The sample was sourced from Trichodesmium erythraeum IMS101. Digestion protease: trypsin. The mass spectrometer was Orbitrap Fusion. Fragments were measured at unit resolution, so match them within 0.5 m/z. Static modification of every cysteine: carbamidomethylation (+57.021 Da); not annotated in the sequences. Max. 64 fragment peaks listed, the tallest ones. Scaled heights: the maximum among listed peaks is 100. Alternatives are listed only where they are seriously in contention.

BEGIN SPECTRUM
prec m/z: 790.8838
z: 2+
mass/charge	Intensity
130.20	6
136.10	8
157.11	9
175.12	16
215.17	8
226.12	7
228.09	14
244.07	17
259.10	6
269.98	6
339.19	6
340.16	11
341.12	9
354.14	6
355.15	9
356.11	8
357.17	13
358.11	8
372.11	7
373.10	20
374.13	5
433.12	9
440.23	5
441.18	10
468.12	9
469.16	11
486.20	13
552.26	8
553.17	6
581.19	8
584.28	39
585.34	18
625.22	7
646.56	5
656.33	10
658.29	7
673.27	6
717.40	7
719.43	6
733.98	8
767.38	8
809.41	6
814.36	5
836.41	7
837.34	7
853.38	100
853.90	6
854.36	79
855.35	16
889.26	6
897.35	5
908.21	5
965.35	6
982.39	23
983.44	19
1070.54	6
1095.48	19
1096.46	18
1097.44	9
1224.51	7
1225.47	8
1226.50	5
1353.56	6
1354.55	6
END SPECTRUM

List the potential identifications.
INEELEPGDYFVR
ID confidence: confident, 99%

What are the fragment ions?
136.10 immonium Y, 157.11 y1-H2O, 175.12 y1, 228.09 b2, 339.19 b3-H2O, 340.16 b3-NH3, 357.17 b3, 468.12 b4-H2O, 469.16 b4-NH3, 486.20 b4, 581.19 b5-H2O, 584.28 y4, 585.34 y4 13C, 836.41 y7-NH3, 853.38 y7, 965.35 y8-NH3, 982.39 y8, 1095.48 y9, 1224.51 y10, 1353.56 y11, 1354.55 y11 13C

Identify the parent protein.
Peptidase-like (Tery_1974, Q113U9), residues 839 to 851 (not unique: other genes encoding it, 1).